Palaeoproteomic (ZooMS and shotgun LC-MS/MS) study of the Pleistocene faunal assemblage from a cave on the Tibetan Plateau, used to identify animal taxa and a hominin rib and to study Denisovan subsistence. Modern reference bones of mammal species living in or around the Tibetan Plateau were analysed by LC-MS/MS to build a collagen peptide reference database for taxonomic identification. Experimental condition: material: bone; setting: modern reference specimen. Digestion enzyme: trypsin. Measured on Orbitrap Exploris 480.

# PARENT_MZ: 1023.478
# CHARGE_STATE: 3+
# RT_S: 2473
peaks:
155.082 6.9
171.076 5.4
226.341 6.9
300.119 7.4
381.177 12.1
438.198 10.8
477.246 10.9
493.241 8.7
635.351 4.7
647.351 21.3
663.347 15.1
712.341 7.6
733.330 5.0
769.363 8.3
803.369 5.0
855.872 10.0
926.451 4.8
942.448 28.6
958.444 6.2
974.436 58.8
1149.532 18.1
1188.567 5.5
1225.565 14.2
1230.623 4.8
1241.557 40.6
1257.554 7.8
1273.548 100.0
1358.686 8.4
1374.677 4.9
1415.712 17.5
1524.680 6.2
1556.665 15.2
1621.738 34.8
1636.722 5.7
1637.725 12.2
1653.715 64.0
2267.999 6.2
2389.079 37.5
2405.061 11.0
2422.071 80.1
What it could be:
#1 GLPGPPGAPGPQGFQGPPGEP[Oxidation]GEP[Oxidation]GASGP[Oxidation]M[Oxidation]GPR | very weak, 15%
#2 GLPGPPGAPGPQGFQGPPGEP[Oxidation]GEP[Oxidation]GASGPM[Oxidation]GP[Oxidation]R | very weak, 15%
#3 GLPGPPGAPGPQGFQGPPGEP[Oxidation]GEP[Oxidation]GASGP[Oxidation]MGP[Oxidation]R | very weak, 5%
The doubt is over which residue is modified.
Precursor neutral mass: 3067.412 Da
Identified fragments for the first candidate: 155.082 PG internal; 171.076 P[Oxidation]G internal; 300.119 GEP[Oxidation] internal; 381.177 PPGE internal; 477.246 PGPPGA internal; 647.351 b8; 733.330 y7; 855.872 y18(2+); 974.436 y10; 1230.623 b14; 1273.548 y13; 1358.686 b15; 1415.712 b16; 1556.665 y16; 1653.715 y17; 2267.999 y23; 2405.061 y25-NH3; 2422.071 y25